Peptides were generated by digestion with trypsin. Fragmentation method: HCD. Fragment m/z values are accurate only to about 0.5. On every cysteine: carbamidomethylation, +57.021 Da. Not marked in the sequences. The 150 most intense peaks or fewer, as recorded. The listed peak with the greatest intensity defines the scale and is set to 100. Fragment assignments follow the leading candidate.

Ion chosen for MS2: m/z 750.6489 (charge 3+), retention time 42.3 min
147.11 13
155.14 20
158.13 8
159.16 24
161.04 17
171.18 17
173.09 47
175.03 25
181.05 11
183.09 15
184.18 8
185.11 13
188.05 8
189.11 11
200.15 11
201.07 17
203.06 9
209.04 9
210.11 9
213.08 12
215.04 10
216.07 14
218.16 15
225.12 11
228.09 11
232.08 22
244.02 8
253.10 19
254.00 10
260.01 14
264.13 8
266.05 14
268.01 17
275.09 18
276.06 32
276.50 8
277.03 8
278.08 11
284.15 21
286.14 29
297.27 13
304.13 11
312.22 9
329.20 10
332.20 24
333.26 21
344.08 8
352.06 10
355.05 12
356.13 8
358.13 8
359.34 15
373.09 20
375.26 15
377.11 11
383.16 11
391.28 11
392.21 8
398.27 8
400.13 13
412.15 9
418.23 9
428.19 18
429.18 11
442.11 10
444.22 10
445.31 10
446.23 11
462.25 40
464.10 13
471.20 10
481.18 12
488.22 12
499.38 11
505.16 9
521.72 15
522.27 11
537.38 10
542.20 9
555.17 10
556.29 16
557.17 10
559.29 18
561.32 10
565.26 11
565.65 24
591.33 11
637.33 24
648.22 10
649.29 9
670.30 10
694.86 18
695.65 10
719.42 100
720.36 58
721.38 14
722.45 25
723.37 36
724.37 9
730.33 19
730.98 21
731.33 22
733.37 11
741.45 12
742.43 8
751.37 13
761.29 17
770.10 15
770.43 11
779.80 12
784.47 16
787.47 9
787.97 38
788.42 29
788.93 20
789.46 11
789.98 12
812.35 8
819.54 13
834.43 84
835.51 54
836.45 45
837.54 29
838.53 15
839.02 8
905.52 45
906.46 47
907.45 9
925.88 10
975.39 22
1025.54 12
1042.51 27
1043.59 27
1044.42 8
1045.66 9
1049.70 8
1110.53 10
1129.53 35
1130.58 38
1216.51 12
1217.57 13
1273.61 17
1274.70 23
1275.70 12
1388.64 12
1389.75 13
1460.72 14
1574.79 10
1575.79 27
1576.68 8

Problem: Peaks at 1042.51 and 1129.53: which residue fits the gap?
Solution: The spacing of 87.02 matches serine (S), whose residue mass is 87.03.

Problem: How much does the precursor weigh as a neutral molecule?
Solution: From (m/z − 1.00728) × 3 we get 2248.925 Da.

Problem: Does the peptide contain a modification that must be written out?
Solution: None.

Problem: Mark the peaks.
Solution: y(1)-NH3 (158.13) | immonium W (159.16) | a(2) (173.09) | b(2)-H2O (183.09) | b(2) (201.07) | y(2) (276.06) | b(3)-H2O (284.15) | y(3)-H2O (444.22) | y(3) (462.25) | b(5)-H2O (559.29) | b(11)²⁺ (561.32) | y(10)²⁺ (565.26) | y(4) (591.33) | y(12)²⁺ (637.33) | y(13)²⁺ (694.86) | y(6) (719.42) | y(6) M+1 (720.36) | y(14)²⁺ (730.33) | y(15)²⁺ (787.97) | y(7) (834.43) | y(7) M+1 (835.51) | y(8) (905.52) | y(19)²⁺ or y(9)-NH3 (1025.54) | y(9) (1042.51) | y(10) (1129.53) | y(11) (1216.51) | y(12) (1273.61) | y(13) (1388.64) | y(13) M+1 (1389.75)

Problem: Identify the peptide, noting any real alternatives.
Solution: LSTDCVDADGSSHADGAEWTR
Est. probability: 99%

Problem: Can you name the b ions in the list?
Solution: b2 and b11.

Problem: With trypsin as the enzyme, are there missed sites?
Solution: Missed sites: 0.

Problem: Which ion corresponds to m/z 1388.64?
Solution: At m/z 1388.64 the ion is y(13), which denotes the last 13 residues (DGSSHADGAEWTR), charge 1+.

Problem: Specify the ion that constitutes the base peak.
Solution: The signal at m/z 719.42 is annotated y(6): the last 6 residues (GAEWTR), charge 1+.